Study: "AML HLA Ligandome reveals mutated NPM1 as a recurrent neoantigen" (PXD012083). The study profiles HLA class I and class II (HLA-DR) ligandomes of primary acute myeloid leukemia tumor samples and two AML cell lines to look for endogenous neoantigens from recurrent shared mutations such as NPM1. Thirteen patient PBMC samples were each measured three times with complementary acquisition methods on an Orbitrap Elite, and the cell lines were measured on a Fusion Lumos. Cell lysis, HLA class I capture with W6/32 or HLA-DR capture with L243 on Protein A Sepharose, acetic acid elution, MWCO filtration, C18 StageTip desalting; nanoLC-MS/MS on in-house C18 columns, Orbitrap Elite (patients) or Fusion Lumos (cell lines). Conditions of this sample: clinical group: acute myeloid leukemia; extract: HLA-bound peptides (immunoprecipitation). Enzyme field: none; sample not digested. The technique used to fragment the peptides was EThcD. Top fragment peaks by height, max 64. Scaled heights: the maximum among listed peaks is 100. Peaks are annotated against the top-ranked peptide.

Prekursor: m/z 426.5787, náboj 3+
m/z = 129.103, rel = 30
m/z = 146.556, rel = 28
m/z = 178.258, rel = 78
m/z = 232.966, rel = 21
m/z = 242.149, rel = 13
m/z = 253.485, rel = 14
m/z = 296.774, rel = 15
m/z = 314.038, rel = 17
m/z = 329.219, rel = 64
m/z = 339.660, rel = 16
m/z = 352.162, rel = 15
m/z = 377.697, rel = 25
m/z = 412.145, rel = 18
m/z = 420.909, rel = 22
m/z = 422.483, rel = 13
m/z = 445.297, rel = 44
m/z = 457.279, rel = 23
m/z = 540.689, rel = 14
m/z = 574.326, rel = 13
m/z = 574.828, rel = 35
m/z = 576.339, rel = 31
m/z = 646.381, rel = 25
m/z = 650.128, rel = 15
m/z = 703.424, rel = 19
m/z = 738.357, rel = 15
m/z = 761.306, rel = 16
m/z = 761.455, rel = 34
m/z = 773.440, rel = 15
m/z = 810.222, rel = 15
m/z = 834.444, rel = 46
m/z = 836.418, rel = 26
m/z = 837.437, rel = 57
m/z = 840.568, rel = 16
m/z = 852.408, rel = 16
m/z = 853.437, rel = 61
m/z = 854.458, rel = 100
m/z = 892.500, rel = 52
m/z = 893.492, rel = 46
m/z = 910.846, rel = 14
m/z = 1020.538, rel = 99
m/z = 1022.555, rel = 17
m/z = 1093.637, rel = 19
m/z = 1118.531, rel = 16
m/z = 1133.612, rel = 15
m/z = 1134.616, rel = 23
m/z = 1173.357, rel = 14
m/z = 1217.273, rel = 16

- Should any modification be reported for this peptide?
  No modifications to list.

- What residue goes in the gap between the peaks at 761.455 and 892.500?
  A residue mass of 131.040, that of methionine (M), matches the observed gap of 131.045.

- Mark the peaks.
  646.381 [z5]; 834.444 [z7]; 1133.612 [z9]; 445.297 [c3]; 576.339 [c4]; 761.455 [c6]; 892.500 [c7]; 1020.538 [c8]; 574.828 [c9²⁺]; 129.103 [y1-H2O]; 1134.616 [z9+H]; 420.909 [precursor-NH3³⁺]

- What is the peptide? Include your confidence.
  KIWMGKMQKK (almost certain)

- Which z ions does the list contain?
  z5, z7 and z9.

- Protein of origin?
  Serpin H1 (SERPINH1, P50454), residues 291 to 300.

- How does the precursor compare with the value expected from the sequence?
  Taking 426.5789 as the calculated m/z, the error equals -0.4 ppm.

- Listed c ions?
  c3, c4, c6, c7, c8 and c9.